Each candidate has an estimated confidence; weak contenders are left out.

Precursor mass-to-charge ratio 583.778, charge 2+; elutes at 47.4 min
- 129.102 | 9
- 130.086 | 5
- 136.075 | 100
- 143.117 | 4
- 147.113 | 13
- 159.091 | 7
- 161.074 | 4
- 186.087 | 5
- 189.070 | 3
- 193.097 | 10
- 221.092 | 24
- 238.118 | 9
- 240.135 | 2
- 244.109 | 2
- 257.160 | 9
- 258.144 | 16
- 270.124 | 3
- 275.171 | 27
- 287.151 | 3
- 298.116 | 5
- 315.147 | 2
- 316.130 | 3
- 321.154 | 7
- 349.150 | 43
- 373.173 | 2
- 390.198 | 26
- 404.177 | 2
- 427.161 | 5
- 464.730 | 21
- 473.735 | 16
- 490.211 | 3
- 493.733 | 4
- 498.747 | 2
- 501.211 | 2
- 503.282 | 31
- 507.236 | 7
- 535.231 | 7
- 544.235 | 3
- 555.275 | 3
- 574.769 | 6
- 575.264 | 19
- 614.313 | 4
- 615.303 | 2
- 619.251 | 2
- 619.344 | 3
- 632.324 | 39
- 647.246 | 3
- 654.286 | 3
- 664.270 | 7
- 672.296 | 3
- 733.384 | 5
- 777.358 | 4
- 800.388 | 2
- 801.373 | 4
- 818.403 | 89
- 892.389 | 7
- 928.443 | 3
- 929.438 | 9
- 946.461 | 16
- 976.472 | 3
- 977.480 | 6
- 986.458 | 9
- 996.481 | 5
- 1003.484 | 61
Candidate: YGQWELDQK
Confidence in the match: very high
Mods: none
Elemental formula: C53H75N13O17
Protein's organism: Schizosaccharomyces pombe
Measured neutral mass: 1165.541 Da
Assigned peaks: y1+ 147.113 | y2+ 275.171 | y3+ 390.198 | y4+ 503.282 | y5+ 632.324 | y6+ 818.403 | y7+ 946.461 | y7++ 473.735 | y8+ 1003.484 | b2+ 221.092 | b3+ 349.150 | b4+ 535.231 | b5+ 664.270 | b6+ 777.358 | b7+ 892.389 | y1-H2O+ 129.102 | y1-NH3+ 130.086 | y2-H2O+ 257.160 | y2-NH3+ 258.144 | y3-NH3+ 373.173 | y5-H2O+ 614.313 | y5-NH3+ 615.303 | y6-H2O+ 800.388 | y6-NH3+ 801.373 | y7-H2O+ 928.443 | y7-NH3+ 929.438 | y7-H2O++ 464.730 | y8-NH3+ 986.458 | y8-NH3++ 493.733 | b5-NH3+ 647.246 | a2+ 193.097 | a3+ 321.154 | a4+ 507.236 | prec-H2O++ 574.769 | prec-NH3++ 575.264 | int. GQ 186.087 | int. QW-CO 287.151 | int. WE-H2O 298.116 | int. QW 315.147 | int. WE 316.130 | int. GQWE 501.211 | imm(Y) 136.075 | imm(W) 159.091

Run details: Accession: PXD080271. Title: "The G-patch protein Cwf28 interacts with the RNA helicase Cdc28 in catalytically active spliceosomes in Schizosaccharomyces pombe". Sample organism: Schizosaccharomyces pombe. Experimental condition: strain: h- cwf28-TAP::KanMX4; genotype: Cwf28 C-terminally TAP-tagged; material: tandem affinity purification eluate from cells; treatment: bait: Cwf28-TAP; medium: YE + 5S, 32 °C; extract: tandem affinity purification, tryptic digest. Peptides were generated by digestion with trypsin. Fragment spectra were generated by HCD and measured on LTQ Orbitrap Elite.